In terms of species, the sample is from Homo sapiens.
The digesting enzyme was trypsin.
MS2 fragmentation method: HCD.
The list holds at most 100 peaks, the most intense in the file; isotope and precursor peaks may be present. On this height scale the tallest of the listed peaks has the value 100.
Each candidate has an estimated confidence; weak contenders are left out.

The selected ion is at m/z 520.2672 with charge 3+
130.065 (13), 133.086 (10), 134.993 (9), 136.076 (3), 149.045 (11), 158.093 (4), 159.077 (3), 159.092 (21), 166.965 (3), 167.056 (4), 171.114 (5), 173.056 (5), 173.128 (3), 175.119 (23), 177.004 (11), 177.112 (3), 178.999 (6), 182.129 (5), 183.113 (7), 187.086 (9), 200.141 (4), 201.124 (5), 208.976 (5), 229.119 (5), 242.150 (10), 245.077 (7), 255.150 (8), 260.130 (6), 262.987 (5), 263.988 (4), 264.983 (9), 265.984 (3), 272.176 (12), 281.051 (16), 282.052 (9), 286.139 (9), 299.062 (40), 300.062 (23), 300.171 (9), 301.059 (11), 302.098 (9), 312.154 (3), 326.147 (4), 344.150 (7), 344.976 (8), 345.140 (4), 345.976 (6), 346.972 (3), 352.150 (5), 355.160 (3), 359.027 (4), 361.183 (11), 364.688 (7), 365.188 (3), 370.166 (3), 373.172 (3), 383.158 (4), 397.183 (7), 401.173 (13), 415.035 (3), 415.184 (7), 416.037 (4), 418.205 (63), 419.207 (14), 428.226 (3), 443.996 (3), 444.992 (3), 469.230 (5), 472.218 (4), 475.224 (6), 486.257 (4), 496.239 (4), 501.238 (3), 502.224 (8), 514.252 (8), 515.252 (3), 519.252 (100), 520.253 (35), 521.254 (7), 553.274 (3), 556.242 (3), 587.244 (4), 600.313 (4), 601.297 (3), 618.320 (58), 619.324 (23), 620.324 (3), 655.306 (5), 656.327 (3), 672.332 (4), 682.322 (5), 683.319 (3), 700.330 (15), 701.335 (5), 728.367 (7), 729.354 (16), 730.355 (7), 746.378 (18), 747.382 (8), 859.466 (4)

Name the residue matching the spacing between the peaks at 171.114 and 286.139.
The two peaks differ by 115.025; this matches aspartate (D), residue mass 115.027.

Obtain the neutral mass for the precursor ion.
Take the m/z, subtract 1.00728, multiply what remains by 3, and you get 1557.780 Da.

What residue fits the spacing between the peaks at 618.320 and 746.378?
Here the gap is 128.058, a match for glutamine (Q) with its residue mass of 128.059.

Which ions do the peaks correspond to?
175.119  y_1+ +R
361.183  y_3+ +GE
418.205  y_4+ +G
260.130  y_5++ +T
618.320  y_6+ +V
746.378  y_7+ +Q
859.466  y_8+ +L
171.114  b_2+ +LG
286.139  b_3+ +D
415.184  b_4+ +E
514.252  b_5+ +V
700.330  b_6+ +W
158.093  y_1-NH3+
501.238  y_5-H2O+
502.224  y_5-NH3+
600.313  y_6-H2O+
601.297  y_6-NH3+
728.367  y_7-H2O+
729.354  y_7-NH3+
364.688  y_7-H2O++
496.239  b_5-H2O+
682.322  b_6-H2O+
486.257  a_5+
672.332  a_6+
159.077  internal TG
173.056  internal GD
173.128  internal VT-CO
183.113  internal VT-H2O
201.124  internal VT
229.119  internal EV
242.150  internal LQ
245.077  internal DE
272.176  internal WL-CO
300.171  internal WL
302.098  internal GDE
345.140  internal TGGE
428.226  internal WLQ
159.092  immonium W
365.188  y_7-H2O++ isotope
419.207  y_4+ isotope
515.252  b_5+ isotope
619.324  y_6+ isotope
620.324  y_6+ 2nd isotope
683.319  b_6-H2O+ isotope
701.335  b_6+ isotope
730.355  y_7-NH3+ isotope
747.382  y_7+ isotope

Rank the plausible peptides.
{"LGDEVWLQVTGGER": "99%"}